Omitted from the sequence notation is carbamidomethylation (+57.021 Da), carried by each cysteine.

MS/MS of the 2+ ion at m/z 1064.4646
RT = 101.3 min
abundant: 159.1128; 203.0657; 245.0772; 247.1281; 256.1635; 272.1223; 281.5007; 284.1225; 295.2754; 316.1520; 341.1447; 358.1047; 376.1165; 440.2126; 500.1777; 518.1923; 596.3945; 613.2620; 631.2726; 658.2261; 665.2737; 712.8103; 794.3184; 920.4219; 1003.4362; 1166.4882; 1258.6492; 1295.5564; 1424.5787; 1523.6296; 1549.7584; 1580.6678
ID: EDMAALEKDYEEVGVDSVE (almost certain, 99%)
Calculated mass: 2126.9202 Da; Intensity explained: 63%; Bond coverage: 11 of 18; Precursor neutral mass: 2126.915 Da; Specificity: one end was not made by the enzyme; Order taken from the database: E1-D2, E7-D9, V15-S17, V18-E19
Labelled peaks: {"y2": 247.1281, "b2": 245.0772, "b3": 376.1165, "b5": 518.1923, "b6": 631.2726, "b9": 1003.4362, "b10": 1166.4882, "b11": 1295.5564, "b12": 1424.5787, "b12++": 712.8103, "b13": 1523.6296, "b14": 1580.6678, "y3-H2O": 316.1520, "b3-H2O": 358.1047, "b5-H2O": 500.1777, "b6-H2O": 613.2620, "int(DS)": 203.0657, "int(AAL)": 256.1635, "int(GVD)": 272.1223}

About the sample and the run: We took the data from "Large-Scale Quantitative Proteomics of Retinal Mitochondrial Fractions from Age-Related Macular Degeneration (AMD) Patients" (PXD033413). The sample comes from Homo sapiens. RPE pellets freeze/thawed, differential centrifugation to organelle-enriched fraction; surfactant cocktail extraction, precipitation, on-pellet tryptic digestion; nano-LC (65 cm C18, 180 min) Orbitrap Fusion Lumos DDA, HCD, 240k MS1 (IonStar label-free). Sample conditions: material: retinal pigment epithelium, organelle-enriched fraction; clinical group: early AMD (Minnesota Grading System stage 2). Proteins were subjected to digestion with trypsin. Measurements were performed with Orbitrap Fusion Lumos as the instrument.